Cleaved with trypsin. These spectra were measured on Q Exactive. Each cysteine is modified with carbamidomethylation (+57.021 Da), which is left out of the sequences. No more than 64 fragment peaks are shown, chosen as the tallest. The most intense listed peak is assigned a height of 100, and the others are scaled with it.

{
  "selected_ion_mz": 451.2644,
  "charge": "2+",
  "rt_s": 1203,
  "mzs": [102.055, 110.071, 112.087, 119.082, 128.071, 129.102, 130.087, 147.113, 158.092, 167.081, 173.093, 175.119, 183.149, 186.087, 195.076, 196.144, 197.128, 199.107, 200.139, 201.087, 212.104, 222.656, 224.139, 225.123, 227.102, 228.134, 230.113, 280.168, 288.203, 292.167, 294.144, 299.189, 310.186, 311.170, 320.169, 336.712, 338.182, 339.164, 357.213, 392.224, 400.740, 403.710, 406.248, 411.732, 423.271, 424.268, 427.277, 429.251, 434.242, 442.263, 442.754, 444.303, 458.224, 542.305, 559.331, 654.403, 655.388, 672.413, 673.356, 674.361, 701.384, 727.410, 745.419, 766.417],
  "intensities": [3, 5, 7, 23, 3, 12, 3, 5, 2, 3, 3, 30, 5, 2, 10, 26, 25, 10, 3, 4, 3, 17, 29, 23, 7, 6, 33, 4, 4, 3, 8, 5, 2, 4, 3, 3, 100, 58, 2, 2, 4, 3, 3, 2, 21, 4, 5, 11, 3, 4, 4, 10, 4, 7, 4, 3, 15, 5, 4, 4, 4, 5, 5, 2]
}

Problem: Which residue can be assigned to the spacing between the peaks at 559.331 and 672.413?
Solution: The match is leucine or isoleucine (L/I): gap 113.082, residue mass 113.084.

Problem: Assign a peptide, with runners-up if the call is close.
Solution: TQLDLRR, probability 98%

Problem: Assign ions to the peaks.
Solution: y1+ +R 175.119; y3+ +LR 444.303; y4+ +D 559.331; y4++ 280.168; y5+ +L 672.413; y5++ 336.712; y6++ +Q 400.740; b2+ +TQ 230.113; b4+ +LD 458.224; b6+ +LR 727.410; y1-NH3+ 158.092; y3-NH3+ 427.277; y4-NH3+ 542.305; y5-H2O+ 654.403; y5-NH3+ 655.388; y6-NH3++ 392.224; b2-H2O+ 212.104; parent-H2O++ 442.263; parent-NH3++ 442.754; R-NH3 immonium 112.087